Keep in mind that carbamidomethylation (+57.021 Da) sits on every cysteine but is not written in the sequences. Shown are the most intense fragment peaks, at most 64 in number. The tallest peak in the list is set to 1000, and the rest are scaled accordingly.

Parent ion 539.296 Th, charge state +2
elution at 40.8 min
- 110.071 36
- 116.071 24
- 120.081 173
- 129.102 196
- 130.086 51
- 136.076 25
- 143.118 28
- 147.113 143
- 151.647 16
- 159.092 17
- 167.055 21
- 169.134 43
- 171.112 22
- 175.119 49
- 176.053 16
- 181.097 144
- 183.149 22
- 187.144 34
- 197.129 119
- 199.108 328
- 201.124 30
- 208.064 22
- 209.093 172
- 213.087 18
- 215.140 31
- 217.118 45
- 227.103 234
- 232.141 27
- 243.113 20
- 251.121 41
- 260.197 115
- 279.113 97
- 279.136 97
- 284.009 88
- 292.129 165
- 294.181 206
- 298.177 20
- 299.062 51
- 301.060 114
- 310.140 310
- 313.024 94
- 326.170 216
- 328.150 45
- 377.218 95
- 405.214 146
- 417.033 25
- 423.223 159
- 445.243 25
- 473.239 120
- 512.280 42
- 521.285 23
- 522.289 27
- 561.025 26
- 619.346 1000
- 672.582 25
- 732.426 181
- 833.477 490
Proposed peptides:
1) (+42.01)-TTTLPVEFK | very strong
PTMs: acetylation on the N-terminus; Calculated mass: 1076.5754 Da; Explained intensity: 60%; Cleavages seen: 7 of 8; Protein: CCN family member 2 (CCN2, P29279); Taxon: Homo sapiens
Ion assignments:
- 110.071 36 (unknown)
- 116.071 24 (a1)
- 120.081 173 (imm. F)
- 129.102 196 (y1-H2O)
- 130.086 51 (y1-NH3)
- 136.076 25 (unknown)
- 143.118 28 (unknown)
- 147.113 143 (y1)
- 151.647 16 (unknown)
- 159.092 17 (unknown)
- 167.055 21 (unknown)
- 169.134 43 (int(PV-CO))
- 171.112 22 (unknown)
- 175.119 49 (unknown)
- 176.053 16 (unknown)
- 181.097 144 (unknown)
- 183.149 22 (unknown)
- 187.144 34 (int(TL-CO))
- 197.129 119 (int(PV))
- 199.108 328 (unknown)
- 201.124 30 (unknown)
- 208.064 22 (unknown)
- 209.093 172 (unknown)
- 213.087 18 (unknown)
- 215.140 31 (int(TL))
- 217.118 45 (a2)
- 227.103 234 (b2-H2O)
- 232.141 27 (unknown)
- 243.113 20 (unknown)
- 251.121 41 (unknown)
- 260.197 115 (unknown)
- 279.113 97 (unknown)
- 279.136 97 (unknown)
- 284.009 88 (unknown)
- 292.129 165 (unknown)
- 294.181 206 (y2)
- 298.177 20 (unknown)
- 299.062 51 (unknown)
- 301.060 114 (unknown)
- 310.140 310 (unknown)
- 313.024 94 (unknown)
- 326.170 216 (int(PVE))
- 328.150 45 (b3-H2O)
- 377.218 95 (unknown)
- 405.214 146 (y3-H2O)
- 417.033 25 (unknown)
- 423.223 159 (y3)
- 445.243 25 (unknown)
- 473.239 120 (int(PVEF))
- 512.280 42 (unknown)
- 521.285 23 (unknown)
- 522.289 27 (y4)
- 561.025 26 (unknown)
- 619.346 1000 (y5)
- 672.582 25 (unknown)
- 732.426 181 (y6)
- 833.477 490 (y7)

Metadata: Source species: Homo sapiens. The digesting enzyme was trypsin. The experiment used HCD for fragmentation.